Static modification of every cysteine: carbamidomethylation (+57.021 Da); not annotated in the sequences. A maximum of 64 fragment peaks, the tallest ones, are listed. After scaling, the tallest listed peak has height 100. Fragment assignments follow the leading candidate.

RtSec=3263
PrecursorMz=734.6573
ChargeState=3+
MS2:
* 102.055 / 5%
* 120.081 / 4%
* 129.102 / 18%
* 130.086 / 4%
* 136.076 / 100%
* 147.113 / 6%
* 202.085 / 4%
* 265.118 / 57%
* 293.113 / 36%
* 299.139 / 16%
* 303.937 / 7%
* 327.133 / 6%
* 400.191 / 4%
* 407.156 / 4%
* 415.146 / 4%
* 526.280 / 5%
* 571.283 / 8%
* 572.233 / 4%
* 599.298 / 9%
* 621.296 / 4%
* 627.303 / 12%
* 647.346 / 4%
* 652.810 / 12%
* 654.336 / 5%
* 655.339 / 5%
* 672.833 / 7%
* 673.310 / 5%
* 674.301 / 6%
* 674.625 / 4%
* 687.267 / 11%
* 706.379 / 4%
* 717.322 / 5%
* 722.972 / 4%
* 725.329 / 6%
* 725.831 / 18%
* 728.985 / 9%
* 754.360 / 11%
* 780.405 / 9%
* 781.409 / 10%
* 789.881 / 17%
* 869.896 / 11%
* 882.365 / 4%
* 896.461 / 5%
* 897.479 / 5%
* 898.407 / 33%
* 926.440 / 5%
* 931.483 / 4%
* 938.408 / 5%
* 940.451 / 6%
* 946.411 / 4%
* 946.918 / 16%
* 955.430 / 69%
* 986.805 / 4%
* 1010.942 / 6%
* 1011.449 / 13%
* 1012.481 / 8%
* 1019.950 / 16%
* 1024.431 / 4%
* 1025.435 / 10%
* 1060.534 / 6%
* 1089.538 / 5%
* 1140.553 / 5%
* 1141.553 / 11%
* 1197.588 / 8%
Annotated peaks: y1 +K = 147.113, y8 = 931.483, y9 +E = 1060.534, y10 +H = 1197.588, y10++ = 599.298, y11++ +F = 672.833, y12++ +Y = 754.360, y13++ +A = 789.881, y14++ +C = 869.896, y15++ +G = 898.407, y16++ +N = 955.430, y17++ +E = 1019.950, b2 +YE = 293.113, b3 +N = 407.156, y1-H2O = 129.102, y1-NH3 = 130.086, y16-NH3++ = 946.918, y17-H2O++ = 1010.942, a2 = 265.118, prec-NH3+++ = 728.985, immonium E = 102.055, immonium F = 120.081, immonium Y = 136.076, y17-H2O++ iso1 = 1011.449
Call: YENGCAYFHEEEREGLAK [near certain, 99%]
Modified residues: only the fixed ones; Molecular formula: C95H136N26O33S; Bonds covered: 11 of 17; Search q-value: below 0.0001; Neutral mass: 2200.950 Da

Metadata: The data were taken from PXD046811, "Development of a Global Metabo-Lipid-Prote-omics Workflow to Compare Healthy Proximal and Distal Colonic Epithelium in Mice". Species: Mus musculus. Recorded for this sample: genotype: wild type; health: healthy. The protease used was trypsin. Measured on Q Exactive HF-X (HCD).